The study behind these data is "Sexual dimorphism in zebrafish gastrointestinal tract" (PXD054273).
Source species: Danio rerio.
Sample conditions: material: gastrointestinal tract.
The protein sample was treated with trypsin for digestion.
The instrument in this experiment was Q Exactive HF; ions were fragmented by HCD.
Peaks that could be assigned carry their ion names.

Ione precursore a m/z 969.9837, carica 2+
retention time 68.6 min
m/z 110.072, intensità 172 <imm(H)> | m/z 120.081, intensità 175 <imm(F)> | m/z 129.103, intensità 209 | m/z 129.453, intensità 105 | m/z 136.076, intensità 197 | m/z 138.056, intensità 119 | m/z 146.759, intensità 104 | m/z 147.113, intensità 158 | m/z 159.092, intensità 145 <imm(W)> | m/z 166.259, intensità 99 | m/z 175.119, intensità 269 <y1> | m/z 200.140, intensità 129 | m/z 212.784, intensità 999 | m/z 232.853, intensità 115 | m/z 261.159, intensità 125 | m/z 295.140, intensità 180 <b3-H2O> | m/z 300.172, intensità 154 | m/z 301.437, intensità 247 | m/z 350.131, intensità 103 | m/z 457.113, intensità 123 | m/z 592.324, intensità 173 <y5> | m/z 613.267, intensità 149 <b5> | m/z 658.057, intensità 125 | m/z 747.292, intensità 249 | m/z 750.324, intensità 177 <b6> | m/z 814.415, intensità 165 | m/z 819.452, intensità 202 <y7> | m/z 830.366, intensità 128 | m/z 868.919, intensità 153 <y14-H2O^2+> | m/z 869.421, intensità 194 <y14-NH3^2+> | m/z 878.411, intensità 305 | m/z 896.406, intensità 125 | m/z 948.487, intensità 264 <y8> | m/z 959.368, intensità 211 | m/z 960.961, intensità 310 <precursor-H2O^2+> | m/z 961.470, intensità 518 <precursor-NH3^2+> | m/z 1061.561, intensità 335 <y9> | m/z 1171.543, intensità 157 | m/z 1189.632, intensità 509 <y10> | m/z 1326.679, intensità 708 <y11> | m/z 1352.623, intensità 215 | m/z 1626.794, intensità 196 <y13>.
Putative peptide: SPQNWHQLENIGNFVR
Assignment confidence: confident, 99%
PTMs: none
Theoretical neutral mass: 1937.9496 Da
Explained intensity: 51%
Bond coverage: 8 of 15
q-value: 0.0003
Organism: Danio rerio
Measured neutral mass: 1937.953 Da
Termini: one end was not made by the enzyme
Order not fixed by the main ion series: S1-Q3, N4-W5, N10-I11, G12-V15